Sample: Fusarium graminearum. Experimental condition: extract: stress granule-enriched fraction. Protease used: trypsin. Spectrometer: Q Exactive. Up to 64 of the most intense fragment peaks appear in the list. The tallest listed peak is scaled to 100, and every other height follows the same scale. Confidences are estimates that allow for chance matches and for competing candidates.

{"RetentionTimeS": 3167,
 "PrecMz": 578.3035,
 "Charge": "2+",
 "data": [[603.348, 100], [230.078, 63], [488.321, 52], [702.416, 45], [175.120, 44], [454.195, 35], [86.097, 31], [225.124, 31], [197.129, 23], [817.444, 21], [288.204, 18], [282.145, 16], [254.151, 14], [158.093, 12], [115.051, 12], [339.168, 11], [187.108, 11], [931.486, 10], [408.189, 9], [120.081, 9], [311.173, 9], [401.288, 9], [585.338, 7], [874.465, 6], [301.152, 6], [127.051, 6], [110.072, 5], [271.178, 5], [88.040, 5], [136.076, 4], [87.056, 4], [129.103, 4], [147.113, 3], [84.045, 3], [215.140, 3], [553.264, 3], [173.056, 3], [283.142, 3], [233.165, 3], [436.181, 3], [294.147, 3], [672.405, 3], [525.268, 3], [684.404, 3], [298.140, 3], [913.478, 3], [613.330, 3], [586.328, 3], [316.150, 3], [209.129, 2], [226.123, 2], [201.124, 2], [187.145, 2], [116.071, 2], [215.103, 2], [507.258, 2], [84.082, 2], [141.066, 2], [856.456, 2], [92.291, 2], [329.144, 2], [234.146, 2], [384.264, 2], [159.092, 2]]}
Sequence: (pyro)-QLGGDVDSLIR
Chance of being right: 99%
Other possibilities: none
Formula: C49H82N14O18; Mass error: -0.6 ppm; Explained intensity: 88%; Cleavages seen: 9 of 10; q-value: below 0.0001; From protein: Acyl-protein thioesterase 1 (FGRAMPH1_01T20223, Q4I8Q4); Species: Gibberella zeae; Observed mass: 1154.592 Da
Explained peaks:
* 84.045 = a1
* 86.097 = Imm-L/I
* 87.056 = internal GG-CO
* 88.040 = Imm-D
* 115.051 = internal GG
* 158.093 = y1-NH3
* 173.056 = internal GD
* 175.120 = y1
* 187.108 = internal DV-CO
* 197.129 = a2
* 201.124 = internal SL
* 215.103 = internal DV
* 225.124 = b2
* 230.078 = internal GGD
* 254.151 = a3
* 271.178 = y2-NH3
* 282.145 = b3
* 288.204 = y2
* 298.140 = internal DSL-H2O
* 311.173 = a4
* 316.150 = internal DSL
* 329.144 = internal GGDV
* 339.168 = b4
* 384.264 = y3-NH3
* 401.288 = y3
* 436.181 = b5-H2O
* 454.195 = b5
* 488.321 = y4
* 525.268 = a6
* 553.264 = b6
* 585.338 = y5-H2O
* 603.348 = y5
* 684.404 = y6-H2O
* 702.416 = y6
* 817.444 = y7
* 856.456 = y8-H2O
* 874.465 = y8
* 913.478 = y9-H2O
* 931.486 = y9